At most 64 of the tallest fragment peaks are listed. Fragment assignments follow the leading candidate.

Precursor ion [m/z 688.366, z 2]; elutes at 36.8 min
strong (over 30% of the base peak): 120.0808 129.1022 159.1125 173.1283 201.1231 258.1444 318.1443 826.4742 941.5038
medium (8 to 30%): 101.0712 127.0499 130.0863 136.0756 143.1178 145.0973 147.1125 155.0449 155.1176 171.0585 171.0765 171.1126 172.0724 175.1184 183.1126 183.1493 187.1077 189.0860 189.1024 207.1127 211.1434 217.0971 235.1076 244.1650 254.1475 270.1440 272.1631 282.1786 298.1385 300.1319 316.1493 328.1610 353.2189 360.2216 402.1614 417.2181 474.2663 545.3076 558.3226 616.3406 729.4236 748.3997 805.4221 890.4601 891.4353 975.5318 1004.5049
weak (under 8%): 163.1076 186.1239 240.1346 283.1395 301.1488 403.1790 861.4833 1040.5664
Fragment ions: 147.1125 is y(1), 360.2216 is y(4), 474.2663 is y(5), 545.3076 is y(6), 616.3406 is y(7), 729.4236 is y(8), 826.4742 is y(9), 941.5038 is y(10), 1040.5664 is y(11), 235.1076 is b(2), 129.1022 is y(1)-H2O, 130.0863 is y(1)-NH3, 201.1231 is y(2)-NH3, 272.1631 is y(3)-NH3, 217.0971 is b(2)-H2O, 318.1443 is b(3)-H2O, 207.1127 is a(2), 171.0765 is int(ST-H2O), 183.1493 is int(PL-CO), 189.0860 is int(ST), 211.1434 is int(PL), 282.1786 is int(PLA), 298.1385 is int(TVD-H2O), 316.1493 is int(TVD), 328.1610 is int(AANA), 353.2189 is int(PLAA), 403.1790 is int(STVD), 120.0808 is immonium F
Top candidate: FSTVDPLAANAAAK
Confidence: 0.99
PTMs: none; Formula: C61H98N16O20; Calculated monoisotopic mass: 1374.7143 Da; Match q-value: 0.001; Order not fixed by the main ion series: F1-S2

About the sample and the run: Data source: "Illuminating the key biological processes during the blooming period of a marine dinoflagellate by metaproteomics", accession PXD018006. Origin (species): Prorocentrum donghaiense. Recorded for this sample: material: cells (field phytoplankton); setting: coastal sea, dinoflagellate bloom area; extract: tryptic peptides, high-pH reversed-phase fraction. Proteins were cut into peptides with trypsin. Setup: Q Exactive HF, HCD.